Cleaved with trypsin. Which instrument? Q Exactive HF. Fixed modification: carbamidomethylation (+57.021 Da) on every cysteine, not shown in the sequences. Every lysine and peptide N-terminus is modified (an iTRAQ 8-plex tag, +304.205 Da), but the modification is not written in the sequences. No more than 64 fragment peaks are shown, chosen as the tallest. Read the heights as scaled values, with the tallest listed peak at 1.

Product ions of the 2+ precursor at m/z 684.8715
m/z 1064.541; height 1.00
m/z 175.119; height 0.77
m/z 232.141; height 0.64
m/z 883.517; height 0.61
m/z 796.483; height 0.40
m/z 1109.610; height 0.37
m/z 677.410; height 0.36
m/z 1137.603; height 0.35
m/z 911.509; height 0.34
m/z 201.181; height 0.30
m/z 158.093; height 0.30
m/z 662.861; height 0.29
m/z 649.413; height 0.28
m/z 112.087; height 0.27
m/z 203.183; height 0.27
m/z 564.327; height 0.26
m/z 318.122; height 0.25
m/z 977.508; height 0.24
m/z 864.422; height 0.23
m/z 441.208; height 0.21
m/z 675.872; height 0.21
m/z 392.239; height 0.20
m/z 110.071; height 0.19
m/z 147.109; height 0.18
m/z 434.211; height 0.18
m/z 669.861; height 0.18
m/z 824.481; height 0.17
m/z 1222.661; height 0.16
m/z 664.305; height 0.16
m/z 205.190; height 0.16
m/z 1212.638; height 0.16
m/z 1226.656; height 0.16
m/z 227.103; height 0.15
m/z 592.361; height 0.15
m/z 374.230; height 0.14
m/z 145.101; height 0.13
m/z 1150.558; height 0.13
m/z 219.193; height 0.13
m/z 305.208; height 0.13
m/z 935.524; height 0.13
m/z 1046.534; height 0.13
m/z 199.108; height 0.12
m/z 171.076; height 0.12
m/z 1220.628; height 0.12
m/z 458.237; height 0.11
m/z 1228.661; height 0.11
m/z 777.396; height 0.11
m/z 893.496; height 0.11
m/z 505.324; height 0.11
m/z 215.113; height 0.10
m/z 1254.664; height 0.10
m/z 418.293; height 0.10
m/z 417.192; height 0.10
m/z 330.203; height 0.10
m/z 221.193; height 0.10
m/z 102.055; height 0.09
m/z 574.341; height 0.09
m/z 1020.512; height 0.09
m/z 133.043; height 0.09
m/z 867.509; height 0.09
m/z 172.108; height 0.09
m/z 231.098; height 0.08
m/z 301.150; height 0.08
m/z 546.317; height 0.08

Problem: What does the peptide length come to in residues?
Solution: It contains 9 residues.

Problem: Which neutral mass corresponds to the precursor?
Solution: By the relation M = (m/z − 1.00728) × 2, M is 1367.728 Da.

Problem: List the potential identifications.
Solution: SLSITEVCR (99%)

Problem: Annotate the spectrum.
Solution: 175.119 y1 | 434.211 y3 | 664.305 y5 | 777.396 y6 | 864.422 y7 | 977.508 y8 | 392.239 b1 | 505.324 b2 | 592.361 b3 | 935.524 b6 | 158.093 y1-NH3 | 318.122 y2-NH3 | 417.192 y3-NH3 | 574.341 b3-H2O | 675.872 parent-H2O^2 | 102.055 immonium E | 112.087 immonium R-NH3 | 133.043 immonium C(cam)

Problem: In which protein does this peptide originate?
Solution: von Willebrand factor (VWF, A0A452EER4), residues 313 to 321 (shared; other genes: 9).